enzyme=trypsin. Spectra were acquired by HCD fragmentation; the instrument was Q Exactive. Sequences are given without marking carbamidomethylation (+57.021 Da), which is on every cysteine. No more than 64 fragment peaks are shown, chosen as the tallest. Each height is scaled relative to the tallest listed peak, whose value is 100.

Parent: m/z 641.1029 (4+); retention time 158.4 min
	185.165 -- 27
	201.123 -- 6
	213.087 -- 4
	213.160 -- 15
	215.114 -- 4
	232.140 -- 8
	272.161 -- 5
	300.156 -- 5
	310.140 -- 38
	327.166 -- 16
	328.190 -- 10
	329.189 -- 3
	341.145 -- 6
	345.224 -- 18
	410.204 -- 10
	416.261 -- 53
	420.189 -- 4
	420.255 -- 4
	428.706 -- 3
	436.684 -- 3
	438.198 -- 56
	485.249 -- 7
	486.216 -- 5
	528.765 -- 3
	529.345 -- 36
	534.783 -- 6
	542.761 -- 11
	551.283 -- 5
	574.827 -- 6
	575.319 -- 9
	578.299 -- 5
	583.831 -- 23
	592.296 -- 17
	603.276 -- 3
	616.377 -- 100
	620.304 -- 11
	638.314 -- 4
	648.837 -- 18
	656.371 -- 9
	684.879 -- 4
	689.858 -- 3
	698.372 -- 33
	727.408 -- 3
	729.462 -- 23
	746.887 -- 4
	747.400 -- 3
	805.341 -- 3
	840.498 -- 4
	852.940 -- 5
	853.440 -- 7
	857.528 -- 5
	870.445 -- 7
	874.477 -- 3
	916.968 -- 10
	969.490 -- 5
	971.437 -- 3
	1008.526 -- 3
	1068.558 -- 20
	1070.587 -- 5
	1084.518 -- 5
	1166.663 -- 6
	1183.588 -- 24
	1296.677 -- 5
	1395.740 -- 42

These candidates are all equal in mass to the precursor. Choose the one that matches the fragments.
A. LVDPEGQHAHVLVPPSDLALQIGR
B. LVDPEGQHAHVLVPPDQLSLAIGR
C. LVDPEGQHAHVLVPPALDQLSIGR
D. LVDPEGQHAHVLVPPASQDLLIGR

Answer B: LVDPEGQHAHVLVPPDQLSLAIGR. Matched b and y ions per candidate: 15 for A, 21 for B, 15 for C and 16 for D.

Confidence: 99%
Labelled peaks: 232.14 is y_2, 345.22 is y_3, 416.26 is y_4, 529.35 is y_5, 616.38 is y_6, 729.46 is y_7, 857.53 is y_8, 1166.66 is y_11, 583.83 is y_11^2, 213.16 is b_2, 328.19 is b_3, 1084.52 is b_10, 542.76 is b_10^2, 1183.59 is b_11, 592.30 is b_11^2, 1296.68 is b_12, 648.84 is b_12^2, 1395.74 is b_13, 698.37 is b_13^2, 852.94 is b_16^2, 916.97 is b_17^2, 215.11 is y_2-17, 840.50 is y_8-17, 420.26 is y_8-18^2, 574.83 is y_11-18^2, 575.32 is y_11-17^2, 689.86 is b_13-17^2, 185.17 is a_2, 201.12 is LS internal, 213.09 is DP internal, 272.16 is SLA internal, 310.14 is PPD internal, 341.15 is PDQ internal, 438.20 is PPDQ internal, 551.28 is PPDQL internal, 638.31 is PPDQLS internal, 853.44 is b_16^2 13C